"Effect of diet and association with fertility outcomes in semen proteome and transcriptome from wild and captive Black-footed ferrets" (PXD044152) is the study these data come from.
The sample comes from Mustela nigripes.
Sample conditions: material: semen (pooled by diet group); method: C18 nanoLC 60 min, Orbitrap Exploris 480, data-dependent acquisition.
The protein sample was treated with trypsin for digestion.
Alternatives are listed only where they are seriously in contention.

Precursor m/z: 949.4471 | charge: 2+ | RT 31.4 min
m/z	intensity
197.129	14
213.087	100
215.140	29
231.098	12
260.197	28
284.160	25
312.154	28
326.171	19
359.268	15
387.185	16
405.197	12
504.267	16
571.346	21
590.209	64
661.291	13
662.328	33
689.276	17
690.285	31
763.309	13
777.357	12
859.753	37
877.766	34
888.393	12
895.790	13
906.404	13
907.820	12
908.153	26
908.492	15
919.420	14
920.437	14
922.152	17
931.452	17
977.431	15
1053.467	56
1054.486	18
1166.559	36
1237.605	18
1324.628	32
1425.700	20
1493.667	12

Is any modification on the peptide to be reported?
No, there is none to report.

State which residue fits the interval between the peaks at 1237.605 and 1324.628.
Here the gap is 87.023, a match for serine (S) with its residue mass of 87.032.

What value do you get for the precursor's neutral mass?
1896.880 Da, i.e. (m/z − 1.00728) × 2.

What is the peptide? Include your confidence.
{"ELTETSAIFEDGTVEEK": 0.90, "ETLETSAIFEDGTVEEK": 0.10}
The order of two neighbouring residues is in doubt.

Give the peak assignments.
- 405.197: y3 +EEK
- 504.267: y4 +V
- 662.328: y6 +GT
- 777.357: y7 +D
- 906.404: y8 +E
- 1053.467: y9 +F
- 1166.559: y10 +I
- 1237.605: y11 +A
- 1324.628: y12 +S
- 1425.700: y13 +T
- 387.185: y3-H2O
- 888.393: y8-H2O
- 326.171: b3-H2O
- 215.140: a2